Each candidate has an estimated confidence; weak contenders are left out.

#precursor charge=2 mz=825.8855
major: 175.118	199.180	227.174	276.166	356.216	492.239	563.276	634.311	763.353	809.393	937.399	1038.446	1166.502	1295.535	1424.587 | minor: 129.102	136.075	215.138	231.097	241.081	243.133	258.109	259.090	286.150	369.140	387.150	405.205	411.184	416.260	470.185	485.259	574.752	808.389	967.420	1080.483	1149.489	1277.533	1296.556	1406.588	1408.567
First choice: LLEEQTC[Propionamide]EAASETR (confidence 90%)
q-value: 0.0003
From protein: A-kinase anchor protein 8 (Akap8, Q9DBR0)
Species: Mus musculus
Precursor neutral mass: 1649.756 Da
Fragment matches:
175.118 y_1
199.180 a_2
215.138 int. LE-CO
227.174 b_2
231.097 int. ET
241.081 int. EE-H2O
243.133 int. LE
258.109 int. EQ
259.090 int. EE
276.166 y_2
356.216 b_3
369.140 int. EEQ-H2O
387.150 int. EEQ
405.205 y_3
485.259 b_4
492.239 y_4
563.276 y_5
574.752 y_10-H2O^2
634.311 y_6
763.353 y_7
937.399 y_8
1038.446 y_9
1166.502 y_10
1277.533 y_11-H2O
1295.535 y_11
1406.588 y_12-H2O
1424.587 y_12

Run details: Sampled organism(s): Mus musculus. Sample conditions: strain: Pkd1 flox/flox; Pax8rtTA; TetOCre; material: primary kidney cell culture; extract: anti-Anks3 immunoprecipitate, 75 kDa gel band. The peptides result from digestion with trypsin. MS instrument: Q Exactive Plus.